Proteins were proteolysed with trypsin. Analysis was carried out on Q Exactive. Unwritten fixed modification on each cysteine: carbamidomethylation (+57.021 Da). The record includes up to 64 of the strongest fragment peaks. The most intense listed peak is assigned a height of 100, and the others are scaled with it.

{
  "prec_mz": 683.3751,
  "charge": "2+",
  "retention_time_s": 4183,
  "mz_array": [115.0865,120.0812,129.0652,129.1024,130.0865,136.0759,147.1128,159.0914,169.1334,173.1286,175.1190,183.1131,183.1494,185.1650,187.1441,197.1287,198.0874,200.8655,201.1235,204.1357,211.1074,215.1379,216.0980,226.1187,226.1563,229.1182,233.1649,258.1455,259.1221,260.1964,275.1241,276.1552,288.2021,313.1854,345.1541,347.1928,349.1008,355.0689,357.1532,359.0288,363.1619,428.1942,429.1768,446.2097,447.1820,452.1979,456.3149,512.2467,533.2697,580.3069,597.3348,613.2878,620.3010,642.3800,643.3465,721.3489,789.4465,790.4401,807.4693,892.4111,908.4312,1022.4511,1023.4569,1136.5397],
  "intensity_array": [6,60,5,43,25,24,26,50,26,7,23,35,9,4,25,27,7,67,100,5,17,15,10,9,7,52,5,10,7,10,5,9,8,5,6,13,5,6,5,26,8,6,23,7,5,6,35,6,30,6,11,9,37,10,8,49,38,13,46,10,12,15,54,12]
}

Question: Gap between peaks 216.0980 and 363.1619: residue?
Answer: A difference of 147.0639 is observed; it matches phenylalanine (F), residue mass 147.0684.

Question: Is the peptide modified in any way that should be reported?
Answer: No, none to report.

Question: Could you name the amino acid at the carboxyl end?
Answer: Lysine (K).

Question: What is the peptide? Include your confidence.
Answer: QSFTIFGEPVIK
Estimated confidence: 0.99

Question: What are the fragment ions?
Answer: 120.0812: imm. F | 129.1024: y_1-H2O | 130.0865: y_1-NH3 | 147.1128: y_1 | 198.0874: b_2-H2O | 216.0980: b_2 | 260.1964: y_2 | 313.1854: y_6-NH3++ | 345.1541: b_3-H2O | 363.1619: b_3 | 446.2097: b_4-H2O | 447.1820: b_4-NH3 | 456.3149: y_4 | 642.3800: y_6 | 789.4465: y_7 | 892.4111: b_8-H2O
Apparently also in the isolation window: EVIDWTSWAEK [z=2] - 229.1182: b_2 | 276.1552: y_2 | 347.1928: y_3 | 533.2697: y_4 | 620.3010: y_5 | 721.3489: y_6 | 1022.4511: y_8